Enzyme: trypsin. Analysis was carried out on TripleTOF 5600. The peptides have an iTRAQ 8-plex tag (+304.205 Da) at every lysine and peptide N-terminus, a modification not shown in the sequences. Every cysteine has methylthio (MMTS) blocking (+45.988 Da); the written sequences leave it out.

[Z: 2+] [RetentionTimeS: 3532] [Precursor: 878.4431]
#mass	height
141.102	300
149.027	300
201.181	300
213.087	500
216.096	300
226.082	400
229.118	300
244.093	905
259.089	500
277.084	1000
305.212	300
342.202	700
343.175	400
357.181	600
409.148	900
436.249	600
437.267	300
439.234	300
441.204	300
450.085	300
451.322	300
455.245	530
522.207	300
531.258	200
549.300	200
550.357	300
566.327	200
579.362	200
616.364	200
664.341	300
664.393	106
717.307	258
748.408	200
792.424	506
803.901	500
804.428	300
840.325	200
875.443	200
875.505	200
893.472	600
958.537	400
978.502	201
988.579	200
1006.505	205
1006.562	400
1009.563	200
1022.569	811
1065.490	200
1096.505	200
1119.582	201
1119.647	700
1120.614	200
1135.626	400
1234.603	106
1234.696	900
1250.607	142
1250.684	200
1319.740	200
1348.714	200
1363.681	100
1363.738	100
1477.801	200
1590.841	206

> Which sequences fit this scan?
MLDQTLLDLNEM[+15.9949]
Probability: 0.99
Other contenders: none

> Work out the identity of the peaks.
- 436.249: b1 +M
- 792.424: b4 +LDQ
- 893.472: b5 +T
- 1006.562: b6 +L
- 1119.647: b7 +L
- 1590.841: b11
- 277.084: y2-H2O
- 305.212: cleaved tag

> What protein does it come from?
Isoform 2 of Tropomyosin alpha-3 chain (TPM3, P06753-2), residues 237 to 248.